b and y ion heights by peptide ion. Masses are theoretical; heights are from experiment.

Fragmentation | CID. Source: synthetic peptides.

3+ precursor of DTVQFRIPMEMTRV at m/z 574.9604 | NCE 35
188.121 (1) [y3++]
217.082 (35) [b2]
274.187 (11) [y2]
316.150 (40) [b3]
318.163 (7) [y5++]
374.193 (63) [b6++]
375.235 (35) [y3]
430.735 (82) [b7++]
432.209 (523) [y7++]
444.209 (49) [b4]
479.261 (46) [b8++]
488.751 (63) [y8++]
506.276 (75) [y4]
544.781 (89) [b9++]
566.802 (151) [y9++]
591.277 (27) [b5]
609.303 (56) [b10++]
635.318 (98) [y5]
640.336 (379) [y10++]
674.823 (37) [b11++]
704.365 (999) [y11++]
725.347 (12) [b12++]
747.378 (79) [b6]
753.900 (348) [y12++]
766.359 (61) [y6]
803.397 (76) [b13++]
804.423 (25) [y13++]
860.462 (179) [b7]
863.411 (165) [y7]
957.515 (1) [b8]
976.495 (14) [y8]
1088.556 (7) [b9]
1217.598 (2) [b10]

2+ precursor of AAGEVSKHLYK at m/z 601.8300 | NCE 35
200.103 (19) [b3]
310.176 (330) [y2]
322.174 (11) [b7++]
329.146 (190) [b4]
388.227 (10) [y6++]
423.260 (212) [y3]
428.214 (122) [b5]
437.761 (78) [y7++]
447.246 (113) [b9++]
502.282 (112) [y8++]
515.246 (230) [b6]
528.777 (566) [b10++]
530.793 (999) [y9++]
560.319 (559) [y4]
566.311 (412) [y10++]
643.341 (216) [b7]
688.414 (212) [y5]
775.446 (652) [y6]
780.400 (67) [b8]
874.515 (518) [y7]
893.484 (664) [b9]
1003.557 (62) [y8]
1056.547 (607) [b10]
1060.579 (146) [y9]

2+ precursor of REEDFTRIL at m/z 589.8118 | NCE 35
245.186 (44) [y2]
286.151 (58) [b2]
325.205 (14) [y5++]
339.148 (10) [b5++]
401.287 (24) [y3]
415.194 (143) [b3]
447.240 (27) [y7++]
467.723 (591) [b7++]
502.335 (292) [y4]
511.761 (43) [y8++]
524.265 (634) [b8++]
530.221 (944) [b4]
649.403 (999) [y5]
677.289 (113) [b5]
764.430 (135) [y6]
778.337 (57) [b6]
893.473 (93) [y7]
934.438 (20) [b7]
1022.515 (74) [y8]
1047.522 (19) [b8]

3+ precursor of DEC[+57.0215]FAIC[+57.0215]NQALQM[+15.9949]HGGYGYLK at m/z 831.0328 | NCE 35
245.077 (33) [b2]
260.197 (24) [y2]
322.176 (9) [y5++]
379.198 (55) [y7++]
405.107 (112) [b3]
423.260 (28) [y3]
480.282 (29) [y4]
521.245 (57) [y9++]
552.176 (58) [b4]
585.274 (79) [y10++]
623.213 (155) [b5]
641.816 (70) [y11++]
643.345 (79) [y5]
677.335 (98) [y12++]
700.366 (175) [y6]
736.297 (160) [b6]
741.364 (108) [y13++]
757.388 (142) [y7]
798.385 (428) [y14++]
867.855 (61) [b14++]
878.401 (999) [y15++]
894.447 (59) [y8]
896.328 (117) [b7]
896.366 (117) [b15++]
924.877 (73) [b16++]
934.943 (775) [y16++]
970.461 (770) [y17++]
1006.408 (69) [b17++]
1010.371 (48) [b8]
1041.482 (71) [y9]
1043.995 (477) [y18++]
1116.451 (81) [b19++]
1124.011 (98) [y19++]
1138.429 (46) [b9]
1169.541 (27) [y10]
1172.993 (157) [b20++]
1188.532 (27) [y20++]
1209.466 (21) [b10]
1282.625 (14) [y11]
1322.550 (21) [b11]
1353.662 (8) [y12]
1450.609 (9) [b12]
1481.721 (24) [y13]
1595.763 (1) [y14]
1597.644 (3) [b13]

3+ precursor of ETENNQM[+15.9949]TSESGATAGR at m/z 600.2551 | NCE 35
231.098 (7) [b2]
232.140 (16) [y2]
238.135 (1) [y5++]
266.646 (1) [y6++]
303.178 (15) [y3]
310.162 (22) [y7++]
360.140 (6) [b3]
374.683 (7) [y8++]
404.225 (34) [y4]
418.199 (8) [y9++]
468.723 (10) [y10++]
474.183 (22) [b4]
475.262 (28) [y5]
532.284 (58) [y6]
542.240 (23) [y11++]
588.226 (999) [b5]
606.270 (4) [y12++]
619.316 (74) [y7]
663.291 (11) [y13++]
716.285 (12) [b6]
720.313 (8) [y14++]
748.358 (15) [y8]
784.834 (10) [y15++]
835.358 (11) [y16++]
835.390 (11) [y9]
863.320 (16) [b7]
936.438 (5) [y10]
964.368 (18) [b8]
1051.400 (6) [b9]
1180.442 (3) [b10]
1267.474 (2) [b11]
1324.496 (1) [b12]

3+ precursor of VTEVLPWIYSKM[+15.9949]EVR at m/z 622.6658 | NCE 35
175.119 (1) [y1]
201.123 (38) [b2]
202.119 (3) [y3++]
274.187 (14) [y2]
275.636 (1) [y4++]
330.166 (20) [b3]
383.200 (3) [y6++]
403.230 (1) [y3]
429.234 (24) [b4]
464.731 (11) [y7++]
521.273 (4) [y8++]
542.318 (34) [b5]
550.265 (18) [y4]
614.313 (14) [y9++]
639.371 (1) [b6]
658.866 (1) [b11++]
662.840 (153) [y10++]
678.360 (1) [y5]
719.382 (128) [y11++]
732.384 (1) [b12++]
765.392 (2) [y6]
768.916 (261) [y12++]
796.905 (10) [b13++]
825.451 (16) [b7]
833.437 (999) [y13++]
846.439 (2) [b14++]
883.961 (178) [y14++]
928.456 (4) [y7]
938.535 (2) [b8]
1041.540 (2) [y8]
1101.598 (1) [b9]
1188.630 (1) [b10]
1227.619 (1) [y9]
1316.725 (1) [b11]
1324.672 (1) [y10]
1437.756 (1) [y11]
1592.803 (1) [b13]

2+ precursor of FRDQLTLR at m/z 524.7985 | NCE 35
175.119 (330) [y1]
288.203 (161) [y2]
304.177 (288) [b2]
315.700 (12) [y5++]
373.214 (20) [y6++]
381.201 (53) [b6++]
389.251 (200) [y3]
419.204 (850) [b3]
437.743 (13) [b7++]
451.264 (75) [y7++]
502.335 (501) [y4]
547.262 (66) [b4]
630.393 (999) [y5]
660.346 (198) [b5]
745.420 (992) [y6]
761.394 (293) [b6]
874.478 (581) [b7]
901.521 (39) [y7]

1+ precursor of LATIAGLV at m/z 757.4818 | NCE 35
231.170 (6) [y2]
286.176 (41) [b3]
288.192 (5) [y3]
359.229 (65) [y4]
399.260 (63) [b4]
470.297 (227) [b5]
472.313 (90) [y5]
527.319 (317) [b6]
573.361 (128) [y6]
640.403 (999) [b7]
644.398 (9) [y7]

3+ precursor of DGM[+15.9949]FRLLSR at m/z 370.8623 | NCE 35
173.056 (49) [b2]
175.119 (44) [y1]
188.121 (20) [y3++]
244.663 (50) [y4++]
262.151 (355) [y2]
312.134 (102) [b5++]
320.091 (102) [b3]
322.714 (206) [y5++]
375.235 (104) [y3]
396.248 (999) [y6++]
425.218 (63) [b7++]
467.159 (14) [b4]
469.766 (322) [y7++]
488.319 (147) [y4]
498.276 (116) [y8++]
623.261 (25) [b5]
644.420 (2) [y5]
736.345 (19) [b6]

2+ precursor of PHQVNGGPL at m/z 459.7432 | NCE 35
132.102 (4) [y1]
229.155 (999) [y2]
235.119 (217) [b2]
286.176 (130) [y3]
317.159 (2) [b6++]
343.198 (188) [y4]
345.670 (54) [b7++]
363.178 (190) [b3]
394.196 (370) [b8++]
411.217 (21) [y8++]
462.246 (6) [b4]
556.309 (91) [y6]
576.289 (323) [b5]
633.310 (119) [b6]
684.367 (67) [y7]
690.332 (800) [b7]
787.385 (14) [b8]
821.426 (2) [y8]

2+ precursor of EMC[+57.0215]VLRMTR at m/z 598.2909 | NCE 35
175.119 (82) [y1]
261.090 (37) [b2]
276.167 (37) [y2]
282.158 (34) [y4++]
388.234 (45) [y6++]
395.191 (40) [b6++]
407.207 (86) [y3]
421.121 (38) [b3]
460.711 (40) [b7++]
468.249 (184) [y7++]
520.189 (102) [b4]
533.770 (999) [y8++]
563.308 (273) [y4]
633.273 (43) [b5]
676.392 (47) [y5]
775.461 (41) [y6]
789.375 (76) [b6]
920.415 (53) [b7]
935.491 (132) [y7]
1021.463 (127) [b8]
1066.532 (38) [y8]

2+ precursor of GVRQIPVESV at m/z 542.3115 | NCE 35
157.097 (1) [b2]
205.118 (166) [y2]
313.198 (16) [b3]
326.200 (104) [b6++]
334.161 (88) [y3]
375.735 (16) [b7++]
433.229 (18) [y4]
440.256 (205) [b8++]
441.257 (24) [b4]
464.267 (5) [y8++]
483.772 (849) [b9++]
530.282 (844) [y5]
554.341 (999) [b5]
643.366 (16) [y6]
651.394 (22) [b6]
750.462 (332) [b7]
771.425 (12) [y7]
879.505 (417) [b8]
927.526 (11) [y8]
966.537 (27) [b9]

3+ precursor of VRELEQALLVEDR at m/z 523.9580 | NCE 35
175.119 (19) [y1]
256.177 (12) [b2]
259.632 (27) [y4++]
290.146 (112) [y2]
314.177 (3) [b5++]
316.174 (113) [y5++]
372.716 (80) [y6++]
378.206 (28) [b6++]
385.219 (9) [b3]
408.235 (18) [y7++]
413.725 (197) [b7++]
419.188 (380) [y3]
470.267 (999) [b8++]
472.264 (23) [y8++]
498.303 (20) [b4]
518.257 (860) [y4]
576.343 (419) [b10++]
593.327 (3) [y10++]
627.346 (35) [b5]
631.341 (593) [y5]
640.864 (80) [b11++]
735.899 (2) [y12++]
744.425 (70) [y6]
755.405 (36) [b6]
815.462 (18) [y7]
826.442 (142) [b7]
939.526 (157) [b8]
943.521 (2) [y8]
1052.610 (24) [b9]